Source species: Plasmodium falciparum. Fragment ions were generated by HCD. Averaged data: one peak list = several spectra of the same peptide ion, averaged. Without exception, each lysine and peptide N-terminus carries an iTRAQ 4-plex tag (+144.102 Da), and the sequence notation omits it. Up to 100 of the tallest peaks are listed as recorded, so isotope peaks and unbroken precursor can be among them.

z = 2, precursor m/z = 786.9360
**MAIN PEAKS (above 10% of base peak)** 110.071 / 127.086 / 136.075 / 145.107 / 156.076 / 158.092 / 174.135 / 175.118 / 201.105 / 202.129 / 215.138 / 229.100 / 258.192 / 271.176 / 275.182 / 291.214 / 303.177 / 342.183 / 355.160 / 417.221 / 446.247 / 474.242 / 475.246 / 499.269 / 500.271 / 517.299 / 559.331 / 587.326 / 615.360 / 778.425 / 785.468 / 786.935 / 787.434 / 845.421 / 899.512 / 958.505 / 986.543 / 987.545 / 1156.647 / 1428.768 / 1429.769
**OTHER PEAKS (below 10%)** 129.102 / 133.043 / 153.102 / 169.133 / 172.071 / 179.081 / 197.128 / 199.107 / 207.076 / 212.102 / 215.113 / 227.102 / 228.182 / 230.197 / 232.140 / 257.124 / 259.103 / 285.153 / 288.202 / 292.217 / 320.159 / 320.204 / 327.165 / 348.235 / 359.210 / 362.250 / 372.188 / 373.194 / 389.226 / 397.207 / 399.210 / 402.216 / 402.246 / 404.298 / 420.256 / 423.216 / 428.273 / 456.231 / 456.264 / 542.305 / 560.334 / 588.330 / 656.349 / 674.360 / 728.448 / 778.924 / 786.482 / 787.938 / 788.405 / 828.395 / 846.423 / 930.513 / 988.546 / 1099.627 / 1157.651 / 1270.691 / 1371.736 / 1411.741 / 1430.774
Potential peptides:
1) GTNGISNGLVPMLR	99%
Calculated monoisotopic mass: 1571.8575 Da
Cleavages seen: 10 of 13
Fragment assignments:
474.24,b4
175.12,y1
499.27,y4-NH3
986.54,y9
145.11,intact tag
417.22,b3
202.13,b1
559.33,a5
229.10,int PM
587.33,b5
174.14,a1
845.42,b8
271.18,y2-NH3
987.55,y9 isotope
275.18,a2
303.18,b2
475.25,b4 isotope
1156.65,y11
201.11,int PM-CO
958.51,b9
342.18,int PML
615.36,y5
786.94,p²⁺
158.09,y1-NH3
899.51,y8
500.27,y4-NH3 isotope
778.43,p-NH3²⁺
787.43,p²⁺ isotope
446.25,a4
288.20,y2
259.10,int SNG
372.19,int NGIS
674.36,b6
389.23,a3
1270.69,y12
172.07,int NG
1157.65,y11 isotope
456.23,b4-H2O
988.55,y9 2nd isotope
1099.63,y10
402.22,y3-NH3
285.15,int NGI
846.42,b8 isotope
197.13,int VP
1371.74,y13
656.35,b6-H2O
399.21,b3-H2O
930.51,a9
169.13,int VP-CO
560.33,a5 isotope
778.92,p-NH3²⁺ isotope
588.33,b5 isotope
828.40,b8-NH3
728.45,y6
787.94,p²⁺ 2nd isotope